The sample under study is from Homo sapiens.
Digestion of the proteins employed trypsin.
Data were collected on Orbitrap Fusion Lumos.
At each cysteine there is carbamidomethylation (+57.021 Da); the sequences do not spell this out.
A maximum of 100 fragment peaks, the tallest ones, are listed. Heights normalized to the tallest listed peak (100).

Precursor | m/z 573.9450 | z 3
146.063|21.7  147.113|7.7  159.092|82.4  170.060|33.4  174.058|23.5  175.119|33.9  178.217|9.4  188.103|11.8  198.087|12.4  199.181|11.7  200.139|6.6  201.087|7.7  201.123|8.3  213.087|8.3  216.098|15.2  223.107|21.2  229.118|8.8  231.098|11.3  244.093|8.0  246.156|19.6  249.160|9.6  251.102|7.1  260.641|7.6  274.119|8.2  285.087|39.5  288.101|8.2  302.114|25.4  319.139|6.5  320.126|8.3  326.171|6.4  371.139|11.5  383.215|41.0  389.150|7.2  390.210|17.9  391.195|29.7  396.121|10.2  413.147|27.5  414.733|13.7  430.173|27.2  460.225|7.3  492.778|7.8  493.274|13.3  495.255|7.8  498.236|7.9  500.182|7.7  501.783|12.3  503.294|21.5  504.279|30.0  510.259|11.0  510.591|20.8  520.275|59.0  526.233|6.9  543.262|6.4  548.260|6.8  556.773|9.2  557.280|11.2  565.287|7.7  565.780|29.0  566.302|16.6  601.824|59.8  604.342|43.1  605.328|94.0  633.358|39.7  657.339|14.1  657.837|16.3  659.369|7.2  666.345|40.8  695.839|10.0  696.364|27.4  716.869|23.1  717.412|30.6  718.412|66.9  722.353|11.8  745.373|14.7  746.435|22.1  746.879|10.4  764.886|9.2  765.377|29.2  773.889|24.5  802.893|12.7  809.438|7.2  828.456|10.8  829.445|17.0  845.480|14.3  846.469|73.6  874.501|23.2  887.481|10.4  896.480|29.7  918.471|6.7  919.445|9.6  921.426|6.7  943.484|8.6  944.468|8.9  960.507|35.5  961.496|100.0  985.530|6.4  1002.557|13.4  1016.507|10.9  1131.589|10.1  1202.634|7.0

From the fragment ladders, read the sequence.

The precursor ion (m/z 573.9450, charge 3+) has a neutral mass of 1718.813 Da.

The y series is read from the C-terminus and starts from water plus a proton (19.018):
y1 175.119: +156.101 = R
y2 246.156: +71.037 = A
y3 383.215: +137.059 = H
y4 520.275: +137.060 = H
y5 633.358: +113.083 = L/I
y6 746.435: +113.077 = L/I
y7 874.501: +128.066 = Q
y8 1002.557: +128.056 = Q
y10 1202.634: +200.077 = a mass that would fit A + E
Gap from the last y ion to MH+: 517.19 = a gap, left open

b fragments, read from the N-terminus, starting with one proton (1.007):
b1 174.058: +173.051 = M with the terminal +42.01
b2 288.101: +114.043 = N
b3 389.150: +101.049 = T

Across the two ladders, b 389.150 to the complement of y 1202.634: 129.04 = E

The steps fix (+42.01)-MNTE<gap 200.077>QQLLHHAR, where a mass stands for residues that they leave open. Read L as L or I.

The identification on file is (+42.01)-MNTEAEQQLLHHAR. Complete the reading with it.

The gap of 200.077 is AE, calculated 200.080.
Calculated mass 1718.816 Da; observed 1718.813 Da.

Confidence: high
What each peak is:
146.063: a1
174.058: b1
175.119: y1
246.156: y2
260.641: y4++
288.101: b2
371.139: b3-H2O
383.215: y3
389.150: b3
493.274: y8-NH3++
500.182: b4-H2O
501.783: y8++
520.275: y4
566.302: y9++
601.824: y10++
633.358: y5
657.339: y11-H2O++
657.837: y11-NH3++
666.345: y11++
716.869: y12++
746.435: y6
764.886: y13-H2O++
765.377: y13-NH3++
773.889: y13++
874.501: y7
985.530: y8-NH3
1002.557: y8
1202.634: y10